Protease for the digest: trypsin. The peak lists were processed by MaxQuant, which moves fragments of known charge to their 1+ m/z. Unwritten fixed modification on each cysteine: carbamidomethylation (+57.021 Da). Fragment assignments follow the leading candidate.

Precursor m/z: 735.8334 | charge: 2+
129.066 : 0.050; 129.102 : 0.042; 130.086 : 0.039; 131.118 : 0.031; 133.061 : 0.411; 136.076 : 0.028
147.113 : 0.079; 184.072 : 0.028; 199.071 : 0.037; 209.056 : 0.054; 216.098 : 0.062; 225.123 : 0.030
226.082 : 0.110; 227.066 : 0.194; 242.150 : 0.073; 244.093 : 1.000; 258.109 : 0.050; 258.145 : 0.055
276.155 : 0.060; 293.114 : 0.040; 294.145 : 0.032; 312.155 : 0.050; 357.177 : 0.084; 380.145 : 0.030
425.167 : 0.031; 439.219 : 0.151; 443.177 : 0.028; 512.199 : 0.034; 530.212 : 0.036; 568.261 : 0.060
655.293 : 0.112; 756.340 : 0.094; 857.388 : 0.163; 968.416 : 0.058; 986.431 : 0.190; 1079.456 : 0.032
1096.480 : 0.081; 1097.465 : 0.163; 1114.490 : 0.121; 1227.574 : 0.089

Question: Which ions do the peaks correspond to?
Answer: y1 +K at 147.113 | y2 +E at 276.155 | y3 +Y at 439.219 | y4 +E at 568.261 | y5 +S at 655.293 | y6 +T at 756.340 | y7 +T at 857.388 | y8 +E at 986.431 | y9 +Q at 1114.490 | y10 +I at 1227.574 | b2 +DQ at 244.093 | b3 +I at 357.177 | y1-18 at 129.102 | y1-17 at 130.086 | y2-18 at 258.145 | y8-18 at 968.416 | y9-18 at 1096.480 | y9-17 at 1097.465 | b2-18 at 226.082 | b2-17 at 227.066 | a2 at 216.098 | int. QI at 242.150 | int. QE at 258.109 | int. EY at 293.114 | int. SEY at 380.145 | imm(Y) at 136.076

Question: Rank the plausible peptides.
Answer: DQIQETTSEYEK
Confidence: 0.99

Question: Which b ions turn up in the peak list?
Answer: b2 and b3.

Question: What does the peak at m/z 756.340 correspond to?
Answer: m/z 756.340 is due to y6, that is, the last 6 residues (TSEYEK), charge 1+.